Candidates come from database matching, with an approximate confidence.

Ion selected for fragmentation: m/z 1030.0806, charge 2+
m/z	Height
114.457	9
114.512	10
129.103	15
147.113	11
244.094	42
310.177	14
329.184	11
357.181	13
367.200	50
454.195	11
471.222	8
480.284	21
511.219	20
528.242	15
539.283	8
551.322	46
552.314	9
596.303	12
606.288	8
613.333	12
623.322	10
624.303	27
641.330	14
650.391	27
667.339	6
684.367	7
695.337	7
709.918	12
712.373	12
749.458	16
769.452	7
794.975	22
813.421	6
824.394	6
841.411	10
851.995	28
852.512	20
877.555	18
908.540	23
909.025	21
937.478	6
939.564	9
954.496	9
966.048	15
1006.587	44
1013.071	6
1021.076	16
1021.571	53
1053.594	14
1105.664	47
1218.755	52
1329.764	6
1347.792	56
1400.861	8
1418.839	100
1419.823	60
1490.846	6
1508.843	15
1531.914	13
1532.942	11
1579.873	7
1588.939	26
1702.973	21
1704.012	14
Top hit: GADLNGLAELVEKVVALGYK
How sure: secure
Other candidates: none found
PTMs: none
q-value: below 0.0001
Source protein: CO-methylating acetyl-CoA synthase corrinoid iron-sulfur protein large subunit (SAMN02745219_00979, A0A1M6DNA6)
Protein positions: 208-227
Neutral mass: 2058.147 Da
Fragment assignments: y1-18 129.103; y1 147.113; b3 244.094; y2 310.177; a4 329.184; b4 357.181; y3 367.200; b5-17 454.195; b5 471.222; y4 480.284; b6-17 511.219; b6 528.242; y5 551.322; a7 613.333; b7-18 623.322; b7-17 624.303; b7 641.330; y6 650.391; a8 684.367; b8-17 695.337; y13^2 709.918; b8 712.373; y7 749.458; y15^2 794.975; b9-17 824.394; b9 841.411; y16^2 851.995; y8 877.555; y17^2 908.540; b10-17 937.478; b10 954.496; y18^2 966.048; y9 1006.587; parent-18^2 1021.076; parent-17^2 1021.571; y10 1105.664; y11 1218.755; y12 1347.792; y13 1418.839; b15-18 1490.846; b15 1508.843; y14 1531.914; b16 1579.873; y15 1588.939; y16 1702.973

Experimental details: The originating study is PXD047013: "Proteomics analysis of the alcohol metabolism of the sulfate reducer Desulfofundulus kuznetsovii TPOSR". Organism: Desulfofundulus sp. TPOSR. Recorded for this sample: strain: TPOSR (DSM 110707); genome: GCF_011393055.1; material: cells; treatment: lactate (20 mM) as electron donor; time: mid-exponential phase. The protein sample was treated with trypsin for digestion. Spectra were recorded on Orbitrap Exploris 480 using HCD fragmentation.